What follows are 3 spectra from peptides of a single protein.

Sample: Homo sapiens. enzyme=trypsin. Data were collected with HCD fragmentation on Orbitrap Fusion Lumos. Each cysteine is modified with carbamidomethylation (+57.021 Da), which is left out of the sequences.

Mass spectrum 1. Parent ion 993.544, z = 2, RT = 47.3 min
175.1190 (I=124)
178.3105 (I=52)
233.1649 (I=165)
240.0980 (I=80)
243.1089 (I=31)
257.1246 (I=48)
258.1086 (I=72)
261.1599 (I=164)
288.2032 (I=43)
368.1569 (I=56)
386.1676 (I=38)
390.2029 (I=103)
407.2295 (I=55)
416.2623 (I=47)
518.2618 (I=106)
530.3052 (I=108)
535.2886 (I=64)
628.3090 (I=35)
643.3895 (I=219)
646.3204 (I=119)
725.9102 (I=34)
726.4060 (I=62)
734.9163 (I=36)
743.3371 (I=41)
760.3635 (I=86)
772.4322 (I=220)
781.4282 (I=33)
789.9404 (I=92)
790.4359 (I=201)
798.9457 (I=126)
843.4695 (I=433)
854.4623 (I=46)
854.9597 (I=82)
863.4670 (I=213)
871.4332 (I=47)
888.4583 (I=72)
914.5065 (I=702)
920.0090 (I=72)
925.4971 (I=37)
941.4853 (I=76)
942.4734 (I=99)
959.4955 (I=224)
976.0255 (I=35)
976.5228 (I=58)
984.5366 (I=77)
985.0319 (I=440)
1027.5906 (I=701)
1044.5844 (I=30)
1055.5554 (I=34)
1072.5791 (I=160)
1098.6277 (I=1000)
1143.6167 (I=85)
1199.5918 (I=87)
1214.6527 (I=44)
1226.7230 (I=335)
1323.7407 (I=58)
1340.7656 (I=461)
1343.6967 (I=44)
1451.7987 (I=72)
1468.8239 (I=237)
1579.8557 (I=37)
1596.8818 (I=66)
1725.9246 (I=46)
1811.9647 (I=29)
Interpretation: FLEQQNKALAAELNQLR
Confidence in the match: 0.99
Peak labels: y1 (175.1190) | a2 (233.1649) | EQ-H2O internal (240.0980) | QN internal (243.1089) | QQ internal (257.1246) | EQ internal (258.1086) | b2 (261.1599) | y2 (288.2032) | EQQ-H2O internal (368.1569) | EQQ internal (386.1676) | b3 (390.2029) | y3 (416.2623) | b4 (518.2618) | y4 (530.3052) | b5-H2O (628.3090) | y5 (643.3895) | b5 (646.3204) | y13-H2O(2+) (725.9102) | y13-NH3(2+) (726.4060) | y13(2+) (734.9163) | b6-NH3 (743.3371) | b6 (760.3635) | y6 (772.4322) | y14-H2O(2+) (789.9404) | y14-NH3(2+) (790.4359) | y14(2+) (798.9457) | y7 (843.4695) | y15-H2O(2+) (854.4623) | y15-NH3(2+) (854.9597) | y15(2+) (863.4670) | b7-NH3 (871.4332) | b7 (888.4583) | y8 (914.5065) | y16(2+) (920.0090) | b8-H2O (941.4853) | b8-NH3 (942.4734) | b8 (959.4955) | parent-H2O(2+) (984.5366) | parent-NH3(2+) (985.0319) | y9 (1027.5906) | a9 (1044.5844) | b9-NH3 (1055.5554) | b9 (1072.5791) | y10 (1098.6277) | b10 (1143.6167) | b11 (1214.6527) | y11 (1226.7230) | y12-NH3 (1323.7407) | y12 (1340.7656) | b12 (1343.6967) | y13-NH3 (1451.7987) | y13 (1468.8239) | y14-NH3 (1579.8557) | y14 (1596.8818) | y15 (1725.9246) | b16 (1811.9647)

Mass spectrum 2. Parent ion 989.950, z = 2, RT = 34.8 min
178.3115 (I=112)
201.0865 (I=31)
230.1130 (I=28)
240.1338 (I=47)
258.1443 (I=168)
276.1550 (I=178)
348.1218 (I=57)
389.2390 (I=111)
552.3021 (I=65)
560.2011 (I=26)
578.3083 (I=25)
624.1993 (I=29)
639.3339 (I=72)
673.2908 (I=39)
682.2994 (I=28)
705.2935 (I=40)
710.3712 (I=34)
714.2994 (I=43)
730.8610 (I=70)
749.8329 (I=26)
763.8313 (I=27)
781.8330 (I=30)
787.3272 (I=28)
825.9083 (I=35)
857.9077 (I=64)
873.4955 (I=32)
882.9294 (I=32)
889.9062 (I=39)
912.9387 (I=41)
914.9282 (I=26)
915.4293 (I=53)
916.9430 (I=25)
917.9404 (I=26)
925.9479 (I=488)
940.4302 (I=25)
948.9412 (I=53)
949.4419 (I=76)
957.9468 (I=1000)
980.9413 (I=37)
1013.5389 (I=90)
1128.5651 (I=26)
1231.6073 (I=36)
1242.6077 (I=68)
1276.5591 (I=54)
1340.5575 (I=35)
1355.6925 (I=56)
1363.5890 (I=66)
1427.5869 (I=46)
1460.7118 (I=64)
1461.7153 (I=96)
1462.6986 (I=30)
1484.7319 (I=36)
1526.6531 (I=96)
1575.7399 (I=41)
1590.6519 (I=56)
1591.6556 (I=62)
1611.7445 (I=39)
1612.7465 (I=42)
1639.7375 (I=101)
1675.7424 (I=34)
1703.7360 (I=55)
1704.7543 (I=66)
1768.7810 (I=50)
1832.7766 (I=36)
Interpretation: AEM(+15.99)M(+15.99)ELNDRFASYIEK
Confidence in the match: 0.99
Peak labels: b2 (201.0865) | y2-H2O (258.1443) | y2 (276.1550) | b3 (348.1218) | y3 (389.2390) | y4 (552.3021) | b5-CH4SO (560.2011) | b5 (624.1993) | y5 (639.3339) | b12-H2O(2+) (705.2935) | y6 (710.3712) | b12(2+) (714.2994) | b7-CH4SO (787.3272) | y14-CH4SO(2+) (857.9077) | y14(2+) (889.9062) | parent-CH4SO(2+) (957.9468) | parent-H2O(2+) (980.9413) | y8 (1013.5389) | y9 (1128.5651) | y10 (1242.6077) | b11-CH4SO (1276.5591) | b11 (1340.5575) | y11 (1355.6925) | b12-CH4SO (1363.5890) | b12 (1427.5869) | y12 (1484.7319) | b13-CH4SO (1526.6531) | b13 (1590.6519) | b13 M+1 (1591.6556) | b14-CH4SO (1639.7375) | a14 (1675.7424) | b14 (1703.7360) | b15-CH4SO (1768.7810) | b15 (1832.7766)

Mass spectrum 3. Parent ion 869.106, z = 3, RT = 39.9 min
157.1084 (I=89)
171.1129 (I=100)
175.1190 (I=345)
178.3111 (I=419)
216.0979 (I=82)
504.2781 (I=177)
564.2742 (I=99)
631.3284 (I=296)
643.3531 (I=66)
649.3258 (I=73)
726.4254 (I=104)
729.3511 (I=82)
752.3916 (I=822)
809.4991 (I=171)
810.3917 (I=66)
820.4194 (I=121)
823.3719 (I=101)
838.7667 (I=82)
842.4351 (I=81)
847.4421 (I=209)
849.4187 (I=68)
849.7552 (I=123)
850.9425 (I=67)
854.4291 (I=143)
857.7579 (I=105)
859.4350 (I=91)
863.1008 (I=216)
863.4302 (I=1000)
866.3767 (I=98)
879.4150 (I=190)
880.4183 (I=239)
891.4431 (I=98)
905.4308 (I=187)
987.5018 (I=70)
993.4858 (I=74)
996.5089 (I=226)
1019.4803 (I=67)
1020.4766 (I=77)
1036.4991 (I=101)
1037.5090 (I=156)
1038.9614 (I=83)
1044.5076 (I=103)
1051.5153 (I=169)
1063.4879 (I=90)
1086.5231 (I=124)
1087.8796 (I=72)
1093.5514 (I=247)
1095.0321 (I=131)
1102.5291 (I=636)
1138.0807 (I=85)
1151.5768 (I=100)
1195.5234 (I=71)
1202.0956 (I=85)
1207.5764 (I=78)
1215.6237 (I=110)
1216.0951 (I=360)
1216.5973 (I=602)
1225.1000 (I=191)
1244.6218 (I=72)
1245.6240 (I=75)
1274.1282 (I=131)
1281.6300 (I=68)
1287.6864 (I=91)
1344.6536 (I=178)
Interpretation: RQLQSLTCDLESLRGTNESLER
Confidence in the match: 0.99
Peak labels: y1-H2O (157.1084) | y1 (175.1190) | QS internal (216.0979) | y4 (504.2781) | y11(2+) (631.3284) | b6 (726.4254) | y6-H2O (729.3511) | y13(2+) (752.3916) | b14-NH3(2+) (842.4351) | b14(2+) (850.9425) | parent-H2O(3+) (863.1008) | parent-NH3(3+) (863.4302) | y8 (905.4308) | b8 (987.5018) | y9-NH3 (1044.5076) | b18(2+) (1051.5153) | b19-NH3(2+) (1086.5231) | b19(2+) (1095.0321) | b9 (1102.5291) | b20(2+) (1151.5768) | b21-NH3(2+) (1207.5764) | b10 (1215.6237) | b21(2+) (1216.0951) | y21-NH3(2+) (1216.5973) | y21(2+) (1225.1000) | y11-NH3 (1244.6218) | y11-NH3 M+1 (1245.6240) | b11 (1344.6536)

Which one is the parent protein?
Glial fibrillary acidic protein (GFAP, P14136).

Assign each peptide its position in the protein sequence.
AEMMELNDRFASYIEK (71-86), FLEQQNKALAAELNQLR (89-105), RQLQSLTCDLESLRGTNESLER (287-308).

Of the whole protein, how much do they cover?
Coverage: 55 of 432 residues, 13%.